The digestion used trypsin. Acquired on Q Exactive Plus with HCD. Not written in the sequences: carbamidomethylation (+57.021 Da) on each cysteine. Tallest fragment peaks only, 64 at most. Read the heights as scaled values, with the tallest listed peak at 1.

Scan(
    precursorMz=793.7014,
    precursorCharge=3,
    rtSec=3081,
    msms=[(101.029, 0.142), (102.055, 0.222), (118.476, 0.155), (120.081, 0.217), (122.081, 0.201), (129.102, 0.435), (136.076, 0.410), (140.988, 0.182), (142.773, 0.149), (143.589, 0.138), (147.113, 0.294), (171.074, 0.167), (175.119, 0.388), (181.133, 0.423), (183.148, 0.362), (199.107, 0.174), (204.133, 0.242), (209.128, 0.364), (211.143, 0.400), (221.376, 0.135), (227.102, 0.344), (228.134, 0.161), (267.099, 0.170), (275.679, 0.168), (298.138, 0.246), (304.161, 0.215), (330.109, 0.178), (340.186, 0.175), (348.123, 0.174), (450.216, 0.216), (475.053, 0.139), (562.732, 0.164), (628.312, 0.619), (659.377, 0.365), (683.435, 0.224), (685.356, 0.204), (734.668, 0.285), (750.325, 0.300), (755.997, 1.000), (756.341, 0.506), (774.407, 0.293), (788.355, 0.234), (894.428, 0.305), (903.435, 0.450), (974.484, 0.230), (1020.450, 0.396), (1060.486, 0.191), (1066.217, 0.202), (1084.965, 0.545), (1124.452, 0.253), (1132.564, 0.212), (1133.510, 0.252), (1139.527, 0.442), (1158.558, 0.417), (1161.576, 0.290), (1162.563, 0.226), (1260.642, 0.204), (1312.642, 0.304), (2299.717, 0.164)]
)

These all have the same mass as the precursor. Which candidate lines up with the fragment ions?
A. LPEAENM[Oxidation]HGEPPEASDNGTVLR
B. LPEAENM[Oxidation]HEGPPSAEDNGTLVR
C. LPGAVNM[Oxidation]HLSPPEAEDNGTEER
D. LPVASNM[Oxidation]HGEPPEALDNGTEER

B fits best.

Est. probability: 0.99
Ion assignments: 102.055 imm. E, 175.119 y1, 183.148 a2, 211.143 b2, 298.138 PEA internal, 340.186 b3, 562.732 b10 2+, 628.312 y12 2+, 659.377 y6, 755.997 y21 3+, 774.407 y7, 903.435 y8, 974.484 y9, 1020.450 y19 2+, 1084.965 y20 2+, 1124.452 b10, 1133.510 y21 2+, 1158.558 y11, 1312.642 y13